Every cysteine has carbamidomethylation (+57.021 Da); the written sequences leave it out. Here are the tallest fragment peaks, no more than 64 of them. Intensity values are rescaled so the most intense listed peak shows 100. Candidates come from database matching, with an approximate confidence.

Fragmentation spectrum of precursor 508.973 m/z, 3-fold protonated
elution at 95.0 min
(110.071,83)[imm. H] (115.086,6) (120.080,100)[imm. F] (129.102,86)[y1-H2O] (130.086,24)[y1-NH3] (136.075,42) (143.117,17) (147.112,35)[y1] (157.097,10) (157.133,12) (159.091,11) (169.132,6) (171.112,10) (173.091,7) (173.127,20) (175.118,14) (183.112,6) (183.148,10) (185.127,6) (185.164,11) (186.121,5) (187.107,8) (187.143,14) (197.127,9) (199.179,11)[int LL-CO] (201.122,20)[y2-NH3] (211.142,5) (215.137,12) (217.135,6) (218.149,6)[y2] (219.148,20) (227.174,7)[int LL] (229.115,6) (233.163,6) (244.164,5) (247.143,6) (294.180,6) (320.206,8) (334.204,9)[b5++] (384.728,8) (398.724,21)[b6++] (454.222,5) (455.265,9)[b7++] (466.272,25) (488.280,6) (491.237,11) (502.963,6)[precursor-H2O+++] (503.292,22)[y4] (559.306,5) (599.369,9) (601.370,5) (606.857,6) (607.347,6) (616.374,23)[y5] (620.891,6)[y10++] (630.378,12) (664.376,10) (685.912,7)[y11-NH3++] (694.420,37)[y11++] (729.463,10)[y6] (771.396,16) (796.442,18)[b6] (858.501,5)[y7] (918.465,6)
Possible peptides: {"HFRLLEILERAK": "very high"}
Modified residues: none
Theoretical neutral mass: 1523.8936 Da
Explained intensity: 56%
Cleavages seen: 8 of 11
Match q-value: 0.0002
Neutral mass: 1523.897 Da

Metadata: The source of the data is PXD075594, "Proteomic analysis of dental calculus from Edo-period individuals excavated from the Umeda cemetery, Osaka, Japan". Sample conditions: organism: Homo sapiens; material: dental calculus (archaeological). The proteins were cleaved with trypsin. How were the spectra acquired? On Q Exactive Plus, using HCD.